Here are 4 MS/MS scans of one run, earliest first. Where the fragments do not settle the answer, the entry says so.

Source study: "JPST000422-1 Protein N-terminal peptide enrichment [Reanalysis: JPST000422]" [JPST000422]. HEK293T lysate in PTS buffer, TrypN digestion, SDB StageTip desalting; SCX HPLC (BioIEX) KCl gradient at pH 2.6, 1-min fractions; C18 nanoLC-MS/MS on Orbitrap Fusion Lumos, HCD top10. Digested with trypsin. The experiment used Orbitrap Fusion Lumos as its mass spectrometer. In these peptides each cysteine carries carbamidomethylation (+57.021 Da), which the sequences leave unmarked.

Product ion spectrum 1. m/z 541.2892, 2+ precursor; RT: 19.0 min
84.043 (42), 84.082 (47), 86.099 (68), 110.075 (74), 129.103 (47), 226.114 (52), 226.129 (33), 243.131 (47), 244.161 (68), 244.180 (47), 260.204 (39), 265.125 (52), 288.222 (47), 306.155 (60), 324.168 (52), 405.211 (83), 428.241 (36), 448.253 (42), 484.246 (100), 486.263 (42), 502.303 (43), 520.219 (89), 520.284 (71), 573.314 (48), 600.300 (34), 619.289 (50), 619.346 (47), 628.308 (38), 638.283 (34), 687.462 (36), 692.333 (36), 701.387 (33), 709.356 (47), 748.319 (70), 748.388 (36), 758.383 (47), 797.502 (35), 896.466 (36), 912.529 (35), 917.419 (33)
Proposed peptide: not identified
Neutral mass: 1080.564 Da

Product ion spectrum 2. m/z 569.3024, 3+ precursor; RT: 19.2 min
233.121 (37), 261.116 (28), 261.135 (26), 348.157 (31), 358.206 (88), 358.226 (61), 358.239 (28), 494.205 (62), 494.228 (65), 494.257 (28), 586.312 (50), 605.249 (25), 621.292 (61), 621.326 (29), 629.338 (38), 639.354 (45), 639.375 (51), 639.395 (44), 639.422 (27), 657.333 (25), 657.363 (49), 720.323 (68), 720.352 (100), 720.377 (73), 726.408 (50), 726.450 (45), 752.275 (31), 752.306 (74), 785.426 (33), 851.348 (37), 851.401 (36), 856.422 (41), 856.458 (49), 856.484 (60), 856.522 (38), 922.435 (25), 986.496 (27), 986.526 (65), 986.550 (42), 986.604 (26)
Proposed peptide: KSSSSSGVPYSPAIPNK
Match confidence: 90%
PTMs: none
Theoretical neutral mass: 1704.8683 Da
Precursor mass error: +10.0 ppm
Neutral mass: 1704.885 Da
Residues the ladder does not order: K1-G7, P9-Y10, P12-I14, P15-K17
Fragment annotation: 358.206: y3, 639.375: y6, 726.408: y7, 986.526: y9, 621.292: b7, 720.352: b8, 348.157: internal-PYS

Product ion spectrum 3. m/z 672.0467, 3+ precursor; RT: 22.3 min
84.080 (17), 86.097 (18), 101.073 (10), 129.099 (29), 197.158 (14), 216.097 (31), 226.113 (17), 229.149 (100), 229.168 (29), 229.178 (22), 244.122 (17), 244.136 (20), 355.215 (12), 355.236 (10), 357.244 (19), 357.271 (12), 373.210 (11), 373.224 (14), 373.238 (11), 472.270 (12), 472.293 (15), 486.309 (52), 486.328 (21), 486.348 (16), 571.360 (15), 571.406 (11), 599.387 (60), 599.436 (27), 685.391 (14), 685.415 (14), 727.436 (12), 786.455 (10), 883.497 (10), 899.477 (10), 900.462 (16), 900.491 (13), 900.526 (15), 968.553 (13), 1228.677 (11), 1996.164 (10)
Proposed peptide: not identified
Neutral mass: 2013.118 Da

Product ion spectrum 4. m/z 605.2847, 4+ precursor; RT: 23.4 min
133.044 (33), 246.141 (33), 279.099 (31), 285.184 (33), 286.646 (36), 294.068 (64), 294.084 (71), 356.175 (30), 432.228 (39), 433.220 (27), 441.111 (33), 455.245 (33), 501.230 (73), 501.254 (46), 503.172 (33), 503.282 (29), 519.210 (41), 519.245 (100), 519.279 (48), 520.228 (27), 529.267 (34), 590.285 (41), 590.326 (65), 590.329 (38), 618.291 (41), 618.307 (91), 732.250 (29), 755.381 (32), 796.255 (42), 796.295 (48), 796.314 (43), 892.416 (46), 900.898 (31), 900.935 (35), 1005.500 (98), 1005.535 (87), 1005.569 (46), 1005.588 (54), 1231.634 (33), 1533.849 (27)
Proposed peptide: RQM[Oxidation]SVPGIFNPHEIPEEM[Oxidation]CD
Match confidence: 90%
PTMs: oxidation on M3 and oxidation on M18
Theoretical neutral mass: 2417.0450 Da
Precursor mass error: +26.7 ppm
Neutral mass: 2417.110 Da
Residues the ladder does not order: R1-S4, P6-E13, P15-E17, C19-D20
Fragment annotation: 294.068: y2, 441.111: y3, 796.255: y6, 900.898: y15 2+, 519.245: b4, 618.307: b5, 755.381: b13 2+, 732.250: y6-CH4SO, 455.245: b4-CH4SO, 501.230: b4-H2O, 432.228: internal-GIFN, 133.044: imm(C(cam))